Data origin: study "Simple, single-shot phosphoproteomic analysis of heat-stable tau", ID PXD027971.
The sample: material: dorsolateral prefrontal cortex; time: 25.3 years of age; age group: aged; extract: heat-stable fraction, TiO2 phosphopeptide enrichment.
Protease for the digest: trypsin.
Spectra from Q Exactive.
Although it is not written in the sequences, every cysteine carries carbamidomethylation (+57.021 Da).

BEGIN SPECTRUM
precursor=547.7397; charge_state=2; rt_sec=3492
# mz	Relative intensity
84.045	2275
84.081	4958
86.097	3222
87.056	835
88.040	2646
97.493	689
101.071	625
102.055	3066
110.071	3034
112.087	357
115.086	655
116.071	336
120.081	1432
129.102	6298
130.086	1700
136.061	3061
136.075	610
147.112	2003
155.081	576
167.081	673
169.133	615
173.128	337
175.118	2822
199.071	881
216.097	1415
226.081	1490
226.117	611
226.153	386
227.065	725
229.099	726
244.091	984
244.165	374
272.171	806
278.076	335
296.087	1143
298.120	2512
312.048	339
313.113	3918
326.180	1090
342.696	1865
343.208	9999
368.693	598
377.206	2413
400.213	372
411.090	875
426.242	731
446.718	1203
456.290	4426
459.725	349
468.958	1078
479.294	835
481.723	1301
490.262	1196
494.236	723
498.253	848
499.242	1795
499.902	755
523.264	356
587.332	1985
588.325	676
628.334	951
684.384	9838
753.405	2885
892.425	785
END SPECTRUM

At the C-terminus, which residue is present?
The residue is arginine (R).

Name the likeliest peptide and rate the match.
NES(ph)PMIPAR
Chance of being right: 99%

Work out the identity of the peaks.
{"175.118": "y1", "343.208": "y3", "456.290": "y4", "587.332": "y5", "684.384": "y6", "342.696": "y6(2+)", "244.091": "b2", "411.090": "b3", "326.180": "y3-NH3", "753.405": "y7-H3PO4", "377.206": "y7-H3PO4(2+)", "226.081": "b2-H2O", "227.065": "b2-NH3", "313.113": "b3-H3PO4", "87.056": "a1", "216.097": "a2", "229.099": "int. PM", "84.045": "E-H2O immonium", "86.097": "L/I immonium", "102.055": "E immonium", "112.087": "R-NH3 immonium"}

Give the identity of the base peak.
Assignment for m/z 343.208: y3, i.e. the last 3 residues (PAR), charge 1+.

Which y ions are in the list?
y1, y3, y4, y5 and y6.

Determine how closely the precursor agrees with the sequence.
Compared with the calculated m/z (547.7386), the error amounts to +1.9 ppm.

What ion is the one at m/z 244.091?
m/z: 244.091 | Ion: b2 | Description: the first 2 residues (NE), charge 1+